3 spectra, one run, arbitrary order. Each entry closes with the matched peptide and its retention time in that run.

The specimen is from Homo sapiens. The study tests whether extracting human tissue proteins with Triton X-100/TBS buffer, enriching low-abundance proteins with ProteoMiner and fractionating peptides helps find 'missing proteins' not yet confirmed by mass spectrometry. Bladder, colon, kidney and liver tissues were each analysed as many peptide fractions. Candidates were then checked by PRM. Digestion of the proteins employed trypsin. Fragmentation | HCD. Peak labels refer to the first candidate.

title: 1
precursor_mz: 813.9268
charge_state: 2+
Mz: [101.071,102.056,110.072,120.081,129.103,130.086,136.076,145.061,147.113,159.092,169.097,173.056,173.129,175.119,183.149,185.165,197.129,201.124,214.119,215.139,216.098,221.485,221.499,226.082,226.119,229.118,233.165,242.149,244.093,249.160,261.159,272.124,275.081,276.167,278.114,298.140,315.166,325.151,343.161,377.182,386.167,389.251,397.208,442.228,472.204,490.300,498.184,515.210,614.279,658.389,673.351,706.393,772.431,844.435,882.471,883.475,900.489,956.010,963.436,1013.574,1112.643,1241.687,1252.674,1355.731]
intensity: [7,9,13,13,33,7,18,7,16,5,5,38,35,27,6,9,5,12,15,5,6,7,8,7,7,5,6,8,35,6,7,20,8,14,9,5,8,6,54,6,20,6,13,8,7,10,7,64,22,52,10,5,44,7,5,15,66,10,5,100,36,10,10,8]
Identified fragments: y(1) = 175.12; y(2) = 276.17; y(3) = 389.25; y(4) = 490.30; y(6) = 658.39; y(7) = 772.43; y(8) = 900.49; y(9) = 1013.57; y(10) = 1112.64; y(11) = 1241.69; y(12) = 1355.73; b(1) = 173.06; b(2) = 272.12; b(3) = 386.17; b(4) = 515.21; b(5) = 614.28; b(4)-NH3 = 498.18; a(1) = 145.06; int. PA = 169.10; int. TI-H2O = 197.13; int. EV-CO = 201.12; int. VN = 214.12; int. TI = 215.14; int. NE-CO = 216.10; int. NE-H2O = 226.08; int. EV = 229.12; int. IQ = 242.15; int. NE = 244.09; int. VNE-H2O = 325.15; int. VNE = 343.16; int. VNEV = 442.23; Imm-Q = 101.07; Imm-E = 102.06
Leading candidate: [Carbamyl]-EVNEVIQNPATITR
Estimated probability: 0.99
RT: 64.8 min

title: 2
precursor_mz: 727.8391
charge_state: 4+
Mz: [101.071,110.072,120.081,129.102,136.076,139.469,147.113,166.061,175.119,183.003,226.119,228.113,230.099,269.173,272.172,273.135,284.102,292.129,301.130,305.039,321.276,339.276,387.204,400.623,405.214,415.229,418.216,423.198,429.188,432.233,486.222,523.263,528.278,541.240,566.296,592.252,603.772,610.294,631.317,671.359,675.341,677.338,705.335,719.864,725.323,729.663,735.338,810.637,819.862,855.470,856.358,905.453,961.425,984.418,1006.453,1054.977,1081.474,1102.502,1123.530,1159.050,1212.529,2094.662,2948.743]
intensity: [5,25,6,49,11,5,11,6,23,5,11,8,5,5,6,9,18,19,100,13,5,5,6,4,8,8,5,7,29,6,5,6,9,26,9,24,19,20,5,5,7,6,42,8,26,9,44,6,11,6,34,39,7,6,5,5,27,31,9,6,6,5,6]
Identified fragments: y(1) = 175.12; y(4) = 523.26; y(5) = 610.29; y(6) = 725.32; y(7) = 856.36; y(8) = 984.42; y(9) = 1081.47; y(9) 2+ = 541.24; y(14) 2+ = 819.86; y(19) 2+ = 1102.50; y(19) 3+ = 735.34; y(20) 2+ = 1159.05; b(2) = 301.13; b(3) = 429.19; b(4) = 592.25; b(5) = 705.34; a(2) = 273.14; a(5) = 677.34; int. PQ = 226.12; int. QY = 292.13; int. QYI = 405.21; int. PPDQK = 566.30; Imm-Q = 101.07; Imm-H = 110.07; Imm-Y = 136.08
Leading candidate: YHQYIPPDQKGEKNEPQMDSNYAR
Estimated probability: 0.99
RT: 36.6 min

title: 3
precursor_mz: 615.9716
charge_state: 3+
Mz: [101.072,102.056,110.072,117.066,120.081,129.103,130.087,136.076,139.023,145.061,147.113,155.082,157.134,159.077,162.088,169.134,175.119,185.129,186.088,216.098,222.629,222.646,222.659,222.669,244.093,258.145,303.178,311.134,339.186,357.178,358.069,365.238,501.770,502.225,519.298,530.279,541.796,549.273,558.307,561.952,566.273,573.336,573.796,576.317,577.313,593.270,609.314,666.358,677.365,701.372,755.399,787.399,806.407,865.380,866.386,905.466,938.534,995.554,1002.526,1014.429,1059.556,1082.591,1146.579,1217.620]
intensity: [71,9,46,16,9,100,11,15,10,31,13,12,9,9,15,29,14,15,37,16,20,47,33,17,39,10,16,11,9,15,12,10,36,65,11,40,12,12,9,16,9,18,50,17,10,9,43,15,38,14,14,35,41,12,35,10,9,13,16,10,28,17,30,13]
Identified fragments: y(1) = 147.11; y(4) = 519.30; y(5) = 576.32; y(6) = 677.37; y(6) 2+ = 339.19; y(7) = 806.41; y(9) = 1002.53; y(9) 2+ = 501.77; y(10) = 1059.56; y(10) 2+ = 530.28; y(11) = 1146.58; y(11) 2+ = 573.80; y(12) = 1217.62; y(12) 2+ = 609.31; y(14) 2+ = 701.37; y(16) 2+ = 787.40; b(2) = 145.06; y(1)-H2O = 129.10; y(1)-NH3 = 130.09; y(9)-CH4SO = 938.53; y(10)-CH4SO = 995.55; y(11)-CH4SO = 1082.59; y(11)-CH4SO 2+ = 541.80; y(12)-CH4SO 2+ = 577.31; y(16)-CH4SO 2+ = 755.40; a(2) = 117.07; int. ASG = 216.10; int. GDA = 244.09; int. GDAL = 357.18; Imm-Q = 101.07; Imm-E = 102.06
Leading candidate: SGQGDALASGPVETGPM[Oxidation]KK
Estimated probability: 0.99
RT: 32.0 min